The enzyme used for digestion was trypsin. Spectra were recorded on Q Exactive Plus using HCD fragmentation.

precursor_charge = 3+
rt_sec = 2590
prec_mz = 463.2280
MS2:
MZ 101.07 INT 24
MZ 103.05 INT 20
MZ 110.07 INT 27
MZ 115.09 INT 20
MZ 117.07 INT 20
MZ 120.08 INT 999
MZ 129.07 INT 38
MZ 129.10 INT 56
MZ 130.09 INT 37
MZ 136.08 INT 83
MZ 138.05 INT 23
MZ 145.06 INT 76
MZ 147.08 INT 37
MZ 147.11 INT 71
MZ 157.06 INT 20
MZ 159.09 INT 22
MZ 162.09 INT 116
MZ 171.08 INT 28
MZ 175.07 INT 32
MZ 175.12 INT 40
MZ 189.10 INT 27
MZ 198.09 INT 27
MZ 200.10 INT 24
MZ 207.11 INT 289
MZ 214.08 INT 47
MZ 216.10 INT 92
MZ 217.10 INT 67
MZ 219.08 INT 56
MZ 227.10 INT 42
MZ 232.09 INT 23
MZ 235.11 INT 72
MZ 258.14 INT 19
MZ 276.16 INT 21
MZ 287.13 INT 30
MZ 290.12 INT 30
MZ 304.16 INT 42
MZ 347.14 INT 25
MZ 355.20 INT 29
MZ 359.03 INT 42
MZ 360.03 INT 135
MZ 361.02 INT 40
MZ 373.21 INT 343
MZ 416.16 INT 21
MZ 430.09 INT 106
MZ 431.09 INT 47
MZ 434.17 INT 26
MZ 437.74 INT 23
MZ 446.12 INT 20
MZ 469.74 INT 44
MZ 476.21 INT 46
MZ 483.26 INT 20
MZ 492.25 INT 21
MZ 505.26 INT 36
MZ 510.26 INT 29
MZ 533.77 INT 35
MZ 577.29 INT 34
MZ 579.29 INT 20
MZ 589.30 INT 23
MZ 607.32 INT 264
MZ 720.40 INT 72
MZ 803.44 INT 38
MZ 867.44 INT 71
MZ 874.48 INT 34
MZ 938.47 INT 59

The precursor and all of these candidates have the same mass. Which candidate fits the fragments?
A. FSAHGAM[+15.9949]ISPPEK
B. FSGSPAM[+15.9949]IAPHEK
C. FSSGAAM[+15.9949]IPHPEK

C. For the b and y ions, the match counts are 5 for A, 8 for B and 14 for C.

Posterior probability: 99%
Interpreted peaks:
- 120.08: F immonium
- 373.21: y3
- 207.11: a2
- 607.32: y5
- 216.10: SGA internal
- 145.06: SG internal
- 720.40: y6
- 235.11: b2
- 147.11: y1
- 867.44: y7
- 217.10: b2-H2O
- 938.47: y8
- 219.08: AM[+15.9949] internal
- 129.10: y1-H2O
- 214.08: SSG-H2O internal
- 469.74: y8++
- 304.16: y5++
- 227.10: PE internal
- 129.07: GA internal
- 803.44: y7-CH4SO
- 147.08: SS-CO internal
- 130.09: y1-NH3
- 505.26: y9++
- 533.77: y10++
- 874.48: y8-CH4SO
- 577.29: y11++
- 175.07: SS internal
- 287.13: SGAA internal
- 290.12: AAM[+15.9949] internal
- 355.20: y3-H2O
- 510.26: y4
- 110.07: H immonium
- 198.09: SGA-H2O internal
- 347.14: GAAM[+15.9949] internal
- 101.07: GA-CO internal
- 200.10: GAA internal
- 232.09: SSG internal
- 437.74: y8-CH4SO++
- 589.30: y5-H2O
- 492.25: y4-H2O
- 276.16: y2
- 117.07: SG-CO internal
- 157.06: SS-H2O internal
- 258.14: y2-H2O